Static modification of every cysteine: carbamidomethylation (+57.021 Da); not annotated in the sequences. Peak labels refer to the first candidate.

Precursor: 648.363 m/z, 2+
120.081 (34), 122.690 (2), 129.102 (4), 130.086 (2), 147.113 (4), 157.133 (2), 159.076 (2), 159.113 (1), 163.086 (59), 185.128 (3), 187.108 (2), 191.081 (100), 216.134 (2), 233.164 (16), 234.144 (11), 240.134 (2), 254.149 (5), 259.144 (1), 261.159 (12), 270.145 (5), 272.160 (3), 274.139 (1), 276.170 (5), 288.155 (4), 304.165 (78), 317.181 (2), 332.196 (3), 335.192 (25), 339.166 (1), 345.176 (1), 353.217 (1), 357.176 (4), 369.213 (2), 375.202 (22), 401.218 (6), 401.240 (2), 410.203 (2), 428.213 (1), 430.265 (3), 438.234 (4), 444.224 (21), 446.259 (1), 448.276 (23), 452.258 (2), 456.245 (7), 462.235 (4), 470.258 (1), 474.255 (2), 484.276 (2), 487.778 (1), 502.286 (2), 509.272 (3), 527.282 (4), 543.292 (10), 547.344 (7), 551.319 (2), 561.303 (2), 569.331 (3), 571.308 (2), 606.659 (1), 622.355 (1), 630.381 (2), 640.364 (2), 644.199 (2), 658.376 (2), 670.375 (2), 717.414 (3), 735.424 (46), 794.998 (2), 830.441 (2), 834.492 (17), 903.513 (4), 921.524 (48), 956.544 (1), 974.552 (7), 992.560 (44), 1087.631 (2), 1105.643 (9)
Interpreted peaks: F immonium 120.081, y1-H2O 129.102, y1-NH3 130.086, y1 147.113, LA-CO internal 157.133, AS internal 159.076, SV-CO internal 159.113, a1 163.086, LA internal 185.128, SV internal 187.108, b1 191.081, y2-H2O 216.134, y2 234.144, LAS-H2O internal 254.149, VST-H2O internal 270.145, LAS internal 272.160, SVS internal 274.139, a2 276.170, VST internal 288.155, b2 304.165, y3-H2O 317.181, y3 335.192, ASVS internal 345.176, b3 375.202, STVL internal 401.240, y4-H2O 430.265, b4-H2O 444.224, y4 448.276, y9-H2O++ 452.258, b4 462.235, y10-H2O++ 487.778, b5-H2O 543.292, y5 547.344, b5 561.303, y6-H2O 630.381, y7-H2O 717.414, y7 735.424, b8-H2O 830.441, y8 834.492, y9-H2O 903.513, y9 921.524, y10-H2O 974.552, y10 992.560, y11-H2O 1087.631, y11 1105.643
Likeliest peptide: (+43.01)-FLASVSTVLTSK (high)
Modified residues: carbamylation on the N-terminus
Molecular formula: C58H98N14O19
Explained intensity: 87%
Bond coverage: 10 of 11
Protein match: Hemoglobin subunit alpha (HBA1, P69905)
Residues: 129-140
Organism: Homo sapiens
Precursor neutral mass: 1294.711 Da
Residues whose order the peaks leave open: S6-T7

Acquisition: Sample: Homo sapiens. The sample: strain: LX-2; material: hepatic stellate cells (live-cell labeling); comparison: 20 µM DP-PT probe versus 20 µM DP-PT probe plus 100 µM DP. The protein sample was treated with trypsin for digestion. Precursors were fragmented using HCD; instrument: Q Exactive.